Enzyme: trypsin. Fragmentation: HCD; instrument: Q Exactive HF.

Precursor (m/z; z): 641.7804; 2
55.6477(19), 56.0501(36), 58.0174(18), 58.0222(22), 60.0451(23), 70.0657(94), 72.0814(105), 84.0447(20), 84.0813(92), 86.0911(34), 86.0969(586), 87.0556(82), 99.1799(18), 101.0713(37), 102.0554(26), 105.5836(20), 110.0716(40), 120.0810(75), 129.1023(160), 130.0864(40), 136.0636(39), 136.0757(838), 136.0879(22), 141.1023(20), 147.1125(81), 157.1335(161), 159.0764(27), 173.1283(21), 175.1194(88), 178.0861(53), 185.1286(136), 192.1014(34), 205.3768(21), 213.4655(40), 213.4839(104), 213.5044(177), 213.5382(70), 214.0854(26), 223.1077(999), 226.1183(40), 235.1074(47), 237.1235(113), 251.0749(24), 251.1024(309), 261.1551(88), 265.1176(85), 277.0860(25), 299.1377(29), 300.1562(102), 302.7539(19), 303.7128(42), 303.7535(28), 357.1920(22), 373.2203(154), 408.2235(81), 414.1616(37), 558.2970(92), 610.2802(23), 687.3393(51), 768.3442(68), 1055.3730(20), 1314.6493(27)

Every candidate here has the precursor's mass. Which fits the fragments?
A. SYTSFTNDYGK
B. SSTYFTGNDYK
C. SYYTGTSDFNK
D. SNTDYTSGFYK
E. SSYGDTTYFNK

C
Matched b and y fragment ions: 2 for A, 1 for B, 7 for C, 1 for D and 3 for E.

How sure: 99%
Interpreted peaks: 60.0451 is a1+, 84.0813 is imm(K-NH3), 87.0556 is imm(N), 120.0810 is imm(F), 129.1023 is y1-H2O+, 130.0864 is y1-NH3+, 136.0757 is imm(Y), 147.1125 is y1+, 159.0764 is int(TG), 223.1077 is a2+, 237.1235 is int(YT-CO), 251.1024 is b2+, 261.1551 is y2+, 265.1176 is int(YT), 408.2235 is y3+, 414.1616 is b3+, 610.2802 is y5+, 768.3442 is y7+